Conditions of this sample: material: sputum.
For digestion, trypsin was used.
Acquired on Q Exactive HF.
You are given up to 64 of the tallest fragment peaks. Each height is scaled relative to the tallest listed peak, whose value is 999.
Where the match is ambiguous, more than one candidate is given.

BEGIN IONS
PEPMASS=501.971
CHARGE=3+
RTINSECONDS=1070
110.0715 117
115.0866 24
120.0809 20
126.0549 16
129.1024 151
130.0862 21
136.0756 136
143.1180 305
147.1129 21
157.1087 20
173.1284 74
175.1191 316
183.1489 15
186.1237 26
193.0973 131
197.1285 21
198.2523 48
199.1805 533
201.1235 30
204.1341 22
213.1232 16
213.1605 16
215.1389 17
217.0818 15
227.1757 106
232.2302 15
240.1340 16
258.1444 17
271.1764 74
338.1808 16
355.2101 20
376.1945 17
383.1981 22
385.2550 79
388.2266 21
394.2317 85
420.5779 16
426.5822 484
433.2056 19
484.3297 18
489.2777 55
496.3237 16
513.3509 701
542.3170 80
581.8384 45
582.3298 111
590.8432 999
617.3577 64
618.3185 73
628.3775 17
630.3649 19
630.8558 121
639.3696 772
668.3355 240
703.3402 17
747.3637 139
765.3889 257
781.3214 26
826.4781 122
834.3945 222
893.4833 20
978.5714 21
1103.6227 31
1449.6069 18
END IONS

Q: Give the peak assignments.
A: 175.1191 -> y(1)+, 385.2550 -> y(3)+, 513.3509 -> y(4)+, 628.3775 -> y(5)+, 826.4781 -> y(7)+, 542.3170 -> y(9)++, 590.8432 -> y(10)++, 394.2317 -> y(10)+++, 639.3696 -> y(11)++, 426.5822 -> y(11)+++, 227.1757 -> b(2)+, 157.1087 -> y(1)-H2O+, 271.1764 -> y(2)-NH3+, 496.3237 -> y(4)-NH3+, 581.8384 -> y(10)-H2O++, 582.3298 -> y(10)-NH3++, 630.3649 -> y(11)-H2O++, 630.8558 -> y(11)-NH3++, 199.1805 -> a(2)+, 217.0818 -> internal TD, 355.2101 -> internal PTR, 668.3355 -> internal PTRPTD

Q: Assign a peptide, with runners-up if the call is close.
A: {"ILPPTRPTDKPLR": "very high"}